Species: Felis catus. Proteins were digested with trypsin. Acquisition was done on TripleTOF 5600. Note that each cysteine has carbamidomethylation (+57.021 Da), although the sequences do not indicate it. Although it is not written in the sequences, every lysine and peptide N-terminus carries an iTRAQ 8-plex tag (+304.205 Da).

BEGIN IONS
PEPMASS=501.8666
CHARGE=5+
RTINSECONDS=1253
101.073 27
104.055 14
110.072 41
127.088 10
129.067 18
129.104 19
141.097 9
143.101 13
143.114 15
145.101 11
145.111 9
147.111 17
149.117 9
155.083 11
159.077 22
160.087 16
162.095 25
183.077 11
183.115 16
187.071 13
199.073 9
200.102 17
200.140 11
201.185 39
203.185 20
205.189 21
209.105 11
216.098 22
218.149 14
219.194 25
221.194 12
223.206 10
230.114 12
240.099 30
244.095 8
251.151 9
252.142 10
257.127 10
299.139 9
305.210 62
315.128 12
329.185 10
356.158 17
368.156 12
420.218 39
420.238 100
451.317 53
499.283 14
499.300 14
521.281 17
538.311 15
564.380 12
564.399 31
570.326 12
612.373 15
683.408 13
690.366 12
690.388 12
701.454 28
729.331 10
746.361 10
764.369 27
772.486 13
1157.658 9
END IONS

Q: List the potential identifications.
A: DTQDAQASQVEQQAHLK
Conf.: 99%

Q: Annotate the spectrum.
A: y1 = 451.317, y2 = 564.399, y3 = 701.454, y4 = 772.486, y7 = 1157.658, b1 = 420.238, b2 = 521.281, b4 = 764.369, y7-H2O++ = 570.326, b4-H2O = 746.361, int QDA = 315.128, imm H = 110.072, intact tag = 305.210

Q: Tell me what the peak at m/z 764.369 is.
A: The annotation at m/z 764.369 is b4, which stands for the first 4 residues (DTQD), charge 1+.

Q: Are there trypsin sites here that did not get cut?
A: None were missed.